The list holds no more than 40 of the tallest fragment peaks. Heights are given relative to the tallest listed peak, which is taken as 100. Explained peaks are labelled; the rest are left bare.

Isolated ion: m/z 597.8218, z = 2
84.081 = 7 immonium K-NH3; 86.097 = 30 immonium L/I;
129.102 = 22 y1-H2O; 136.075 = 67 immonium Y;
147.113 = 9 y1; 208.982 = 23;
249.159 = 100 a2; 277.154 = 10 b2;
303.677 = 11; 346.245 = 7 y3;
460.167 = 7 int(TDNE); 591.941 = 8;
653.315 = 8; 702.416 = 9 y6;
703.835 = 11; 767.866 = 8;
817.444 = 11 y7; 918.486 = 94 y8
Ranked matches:
* YITDNEIAKK | 0.90
* YITDNELAKK | 0.05
I/L variants: identical fragment masses.
Mods: none
Monoisotopic mass: 1193.6292 Da
Mass error: -0.1 ppm
Explained intensity: 84%
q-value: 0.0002
Precursor neutral mass: 1193.629 Da
Residues the ladder does not order: Y1-I2, N5-I7, A8-K9

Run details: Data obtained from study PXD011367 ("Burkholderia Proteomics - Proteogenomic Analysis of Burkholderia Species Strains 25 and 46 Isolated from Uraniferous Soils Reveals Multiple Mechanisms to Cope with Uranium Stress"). Material from Burkholderia sp. H5.7(2011) was analysed. Sample details: strain: SRS-46; genome: SAMN08567954; material: cells; treatment: untreated (no uranium); dose: 0 µM uranium; time: 1 day; medium: 4 M medium with 0.04% yeast extract. Peptides were generated by digestion with trypsin. Instrument used: Q Exactive.